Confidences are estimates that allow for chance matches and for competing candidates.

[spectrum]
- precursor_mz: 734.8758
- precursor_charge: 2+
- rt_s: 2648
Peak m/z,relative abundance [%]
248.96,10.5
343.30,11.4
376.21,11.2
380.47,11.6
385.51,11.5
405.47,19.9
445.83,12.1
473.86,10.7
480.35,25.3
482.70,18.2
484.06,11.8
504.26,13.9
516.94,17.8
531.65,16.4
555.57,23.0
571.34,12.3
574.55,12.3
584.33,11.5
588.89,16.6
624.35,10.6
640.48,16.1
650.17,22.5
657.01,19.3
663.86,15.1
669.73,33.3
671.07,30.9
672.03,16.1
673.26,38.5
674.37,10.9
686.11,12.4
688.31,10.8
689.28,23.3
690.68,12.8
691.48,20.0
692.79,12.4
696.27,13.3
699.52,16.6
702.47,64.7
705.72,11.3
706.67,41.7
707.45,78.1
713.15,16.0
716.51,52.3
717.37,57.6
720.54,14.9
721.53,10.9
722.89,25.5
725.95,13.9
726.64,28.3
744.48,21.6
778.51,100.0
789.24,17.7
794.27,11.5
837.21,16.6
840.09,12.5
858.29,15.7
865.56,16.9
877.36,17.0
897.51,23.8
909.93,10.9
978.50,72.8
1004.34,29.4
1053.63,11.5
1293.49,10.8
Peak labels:
480.35 y4
707.45 y7 +GGL
778.51 y8 +A
877.36 y9 +V
978.50 y10 +T
691.48 b6
673.26 b6-H2O
744.48 b7-H2O
725.95 precursor-H2O++
674.37 b6-H2O isotope
Ranking: {"FDDITVAGGLYAAR": "very likely, 90%"}
Precursor mass error: +0.9 ppm
Explained intensity: 28%
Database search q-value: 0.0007
Residues whose order the peaks leave open: F1-I4, G8-L10, Y11-R14

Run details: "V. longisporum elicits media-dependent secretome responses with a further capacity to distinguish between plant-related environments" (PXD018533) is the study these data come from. The sample material stems from Verticillium longisporum. The study compares the secreted proteins (exoproteome) of the vascular plant pathogen Verticillium longisporum grown in different media, including non-plant media, pectin-rich simulated xylem medium and xylem sap extracted from Brassica napus. Pre-grown mycelium was shifted into each medium for four days, and supernatant proteins were analysed by gel-based label-free LC-MS/MS. Supernatant proteins precipitated with TCA/acetone, separated by 12% SDS-PAGE, lanes cut into ten slices, in-gel trypsin digestion; C18 PepMap nano-LC with LTQ Velos Pro MS/MS; Proteome Discoverer Sequest/Mascot search, spectral counting. Sample details: strain: Vl43; material: culture supernatant (exoproteome); medium: simulated xylem medium; time: 4 days in test medium after 4 days pre-culture. The proteins were cleaved with trypsin. Run on LTQ Orbitrap Velos, fragmented with CID. Fragment m/z values are accurate only to about 0.5.